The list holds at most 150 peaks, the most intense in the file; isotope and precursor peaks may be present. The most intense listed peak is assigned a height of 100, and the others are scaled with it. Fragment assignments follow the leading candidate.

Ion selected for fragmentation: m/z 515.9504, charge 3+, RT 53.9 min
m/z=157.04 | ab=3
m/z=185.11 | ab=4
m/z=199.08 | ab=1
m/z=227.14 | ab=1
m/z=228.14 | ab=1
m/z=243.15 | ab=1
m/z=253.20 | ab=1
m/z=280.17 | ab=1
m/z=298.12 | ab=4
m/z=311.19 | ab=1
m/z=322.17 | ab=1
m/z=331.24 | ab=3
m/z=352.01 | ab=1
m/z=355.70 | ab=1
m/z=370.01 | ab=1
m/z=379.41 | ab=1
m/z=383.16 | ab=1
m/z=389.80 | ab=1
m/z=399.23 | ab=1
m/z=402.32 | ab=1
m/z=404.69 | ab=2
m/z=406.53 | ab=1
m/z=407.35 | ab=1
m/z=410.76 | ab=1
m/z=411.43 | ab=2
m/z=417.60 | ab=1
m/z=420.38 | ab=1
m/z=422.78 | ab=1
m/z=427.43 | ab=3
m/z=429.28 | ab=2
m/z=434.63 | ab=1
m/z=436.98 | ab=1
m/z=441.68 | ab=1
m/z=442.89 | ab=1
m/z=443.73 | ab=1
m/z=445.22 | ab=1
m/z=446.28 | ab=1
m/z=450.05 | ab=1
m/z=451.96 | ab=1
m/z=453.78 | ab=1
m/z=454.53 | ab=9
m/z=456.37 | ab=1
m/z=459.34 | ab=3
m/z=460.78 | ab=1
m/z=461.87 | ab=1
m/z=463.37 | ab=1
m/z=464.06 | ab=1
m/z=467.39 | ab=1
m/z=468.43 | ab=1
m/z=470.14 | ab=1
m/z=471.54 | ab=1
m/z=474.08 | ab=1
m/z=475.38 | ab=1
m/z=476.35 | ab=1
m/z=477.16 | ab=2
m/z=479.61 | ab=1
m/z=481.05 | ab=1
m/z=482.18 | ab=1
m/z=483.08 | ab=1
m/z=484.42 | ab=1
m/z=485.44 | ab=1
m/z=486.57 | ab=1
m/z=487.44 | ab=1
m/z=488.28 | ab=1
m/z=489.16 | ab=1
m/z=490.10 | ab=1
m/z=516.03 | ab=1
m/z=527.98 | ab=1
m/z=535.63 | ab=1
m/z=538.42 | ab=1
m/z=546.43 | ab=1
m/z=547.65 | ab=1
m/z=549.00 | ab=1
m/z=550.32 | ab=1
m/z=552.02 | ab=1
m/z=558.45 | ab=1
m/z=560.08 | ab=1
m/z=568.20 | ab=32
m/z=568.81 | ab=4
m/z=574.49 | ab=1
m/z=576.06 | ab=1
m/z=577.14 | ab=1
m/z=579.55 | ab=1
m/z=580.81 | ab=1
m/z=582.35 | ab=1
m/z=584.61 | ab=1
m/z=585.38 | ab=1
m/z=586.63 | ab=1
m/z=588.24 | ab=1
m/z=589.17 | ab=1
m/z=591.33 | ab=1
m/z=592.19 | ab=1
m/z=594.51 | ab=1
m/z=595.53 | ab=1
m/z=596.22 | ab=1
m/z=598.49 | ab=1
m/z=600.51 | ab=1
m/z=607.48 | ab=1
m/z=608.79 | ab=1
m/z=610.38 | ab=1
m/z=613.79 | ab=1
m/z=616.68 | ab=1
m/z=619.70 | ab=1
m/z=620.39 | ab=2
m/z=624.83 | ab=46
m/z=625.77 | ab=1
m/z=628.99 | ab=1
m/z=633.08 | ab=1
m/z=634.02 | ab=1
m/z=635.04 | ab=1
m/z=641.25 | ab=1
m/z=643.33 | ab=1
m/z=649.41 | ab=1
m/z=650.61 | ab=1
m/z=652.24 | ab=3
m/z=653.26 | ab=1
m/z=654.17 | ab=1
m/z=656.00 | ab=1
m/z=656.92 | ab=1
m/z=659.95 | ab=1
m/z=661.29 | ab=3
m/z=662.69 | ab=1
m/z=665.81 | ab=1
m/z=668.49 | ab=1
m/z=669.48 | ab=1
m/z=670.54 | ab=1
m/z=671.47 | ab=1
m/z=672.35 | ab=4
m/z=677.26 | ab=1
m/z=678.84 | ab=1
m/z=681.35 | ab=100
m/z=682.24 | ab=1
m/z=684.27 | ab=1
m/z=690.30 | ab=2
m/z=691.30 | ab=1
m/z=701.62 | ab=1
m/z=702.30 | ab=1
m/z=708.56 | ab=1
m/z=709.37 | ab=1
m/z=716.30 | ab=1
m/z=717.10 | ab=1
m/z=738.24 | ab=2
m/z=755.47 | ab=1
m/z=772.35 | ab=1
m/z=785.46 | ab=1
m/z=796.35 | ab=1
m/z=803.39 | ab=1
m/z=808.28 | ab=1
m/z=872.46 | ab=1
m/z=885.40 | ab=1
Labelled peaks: 331.24 is y_2 +RR | 459.34 is y_7^2 | 568.20 is y_9^2 +FA | 624.83 is y_10^2 +I | 681.35 is y_11^2 +I | 454.53 is y_11^3 | 738.24 is y_12^2 +I | 185.11 is b_2 +AI | 298.12 is b_3 +I | 672.35 is y_11-H2O^2
Call: AIIIFANEDDIRR (very strong, 99%)
Elemental formula: C68H112N20O21; Precursor mass error: -1.1 ppm; Matched intensity: 62%; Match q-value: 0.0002; Measured neutral mass: 1544.829 Da

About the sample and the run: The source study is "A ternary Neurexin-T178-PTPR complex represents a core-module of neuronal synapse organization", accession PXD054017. The study covers Mus musculus and Rattus norvegicus. Experimental condition: material: brain membrane fraction; treatment: affinity purification with anti-NRX1A; method: Orbitrap Elite, CID top10. The peptides result from digestion with trypsin. Which fragmentation method? CID. Fragment tolerance: 0.5 m/z.